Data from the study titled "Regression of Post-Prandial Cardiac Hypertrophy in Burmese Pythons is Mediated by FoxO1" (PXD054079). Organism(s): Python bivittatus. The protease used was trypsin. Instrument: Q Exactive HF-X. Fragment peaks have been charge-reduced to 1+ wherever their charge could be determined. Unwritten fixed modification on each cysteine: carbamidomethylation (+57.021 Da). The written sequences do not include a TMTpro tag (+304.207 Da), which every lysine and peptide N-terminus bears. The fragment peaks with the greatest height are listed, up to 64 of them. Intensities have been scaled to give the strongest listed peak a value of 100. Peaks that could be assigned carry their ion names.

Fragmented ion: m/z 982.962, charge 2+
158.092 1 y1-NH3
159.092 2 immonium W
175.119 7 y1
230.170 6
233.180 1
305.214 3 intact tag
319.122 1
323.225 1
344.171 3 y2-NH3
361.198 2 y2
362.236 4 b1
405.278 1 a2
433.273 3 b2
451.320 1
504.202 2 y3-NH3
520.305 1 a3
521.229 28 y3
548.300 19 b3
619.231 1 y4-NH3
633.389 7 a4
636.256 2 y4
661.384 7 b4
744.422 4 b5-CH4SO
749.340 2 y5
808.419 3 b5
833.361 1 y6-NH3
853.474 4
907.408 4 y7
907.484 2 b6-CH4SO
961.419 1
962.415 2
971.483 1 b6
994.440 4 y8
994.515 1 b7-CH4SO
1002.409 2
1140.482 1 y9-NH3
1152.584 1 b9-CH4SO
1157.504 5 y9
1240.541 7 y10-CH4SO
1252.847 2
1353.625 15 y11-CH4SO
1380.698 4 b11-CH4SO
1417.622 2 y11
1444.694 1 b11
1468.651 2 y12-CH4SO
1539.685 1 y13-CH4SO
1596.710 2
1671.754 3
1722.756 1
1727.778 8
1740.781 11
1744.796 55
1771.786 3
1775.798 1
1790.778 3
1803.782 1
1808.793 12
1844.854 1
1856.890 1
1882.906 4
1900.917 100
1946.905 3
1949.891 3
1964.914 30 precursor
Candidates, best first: {"GADIM[+15.9949]YSGTIDCWR": "almost certain"}
Modifications: oxidation on M5
Molecular formula: C78[13C]7H130N20[15N]2O27S2
Theoretical neutral mass: 1963.9093 Da
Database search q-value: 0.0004
From protein: ADP/ATP translocase (LOC103063191, A0A9F5II40)
Taxon: Python bivittatus